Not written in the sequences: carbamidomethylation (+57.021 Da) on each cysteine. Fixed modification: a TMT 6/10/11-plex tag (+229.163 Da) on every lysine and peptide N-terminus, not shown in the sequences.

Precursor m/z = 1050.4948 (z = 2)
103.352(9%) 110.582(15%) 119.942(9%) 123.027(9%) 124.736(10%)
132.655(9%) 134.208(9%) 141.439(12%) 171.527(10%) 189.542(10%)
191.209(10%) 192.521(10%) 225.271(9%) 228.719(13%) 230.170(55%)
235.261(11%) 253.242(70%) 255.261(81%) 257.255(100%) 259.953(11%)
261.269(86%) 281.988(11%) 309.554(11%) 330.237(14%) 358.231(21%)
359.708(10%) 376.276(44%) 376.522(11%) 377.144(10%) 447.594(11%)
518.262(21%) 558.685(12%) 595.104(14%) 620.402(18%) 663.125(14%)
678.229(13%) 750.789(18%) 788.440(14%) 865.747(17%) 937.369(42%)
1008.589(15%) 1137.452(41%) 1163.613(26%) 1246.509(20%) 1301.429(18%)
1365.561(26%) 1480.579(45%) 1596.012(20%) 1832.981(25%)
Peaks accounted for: 376.276 y1 | 620.402 y3 | 1163.613 y8 | 358.231 b1 | 518.262 b2 | 937.369 b6 | 1137.452 b8 | 1365.561 b10 | 1480.579 b11 | 330.237 a1 | 230.170 whole tag
Candidate: QCGCSDAEIDDMIK
ID confidence: very strong
Mods: only the fixed ones; Theoretical neutral mass: 2098.9739 Da; Mass error: +0.5 ppm; Share of listed intensity explained: 32%; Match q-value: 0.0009; Source protein: Sulfhydryl light chain (MGAL_10B003648, A0A8B6FBT9); Residues: 105-118; Observed mass: 2098.975 Da; Residues whose order the peaks leave open: G3-D6, A7-E8, I9-D10, M12-I13

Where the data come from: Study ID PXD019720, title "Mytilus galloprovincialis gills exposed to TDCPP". The material is from Mytilus galloprovincialis. Sample details: run type: fraction series; material: gills; mixed conditions: control, solvent control (acetone) and TDCPP 10 µg/L at 7 and 28 days; extract: high pH reversed-phase peptide fraction; fraction: fraction 1. Digestion protease: trypsin. Data were collected on LTQ Orbitrap Elite.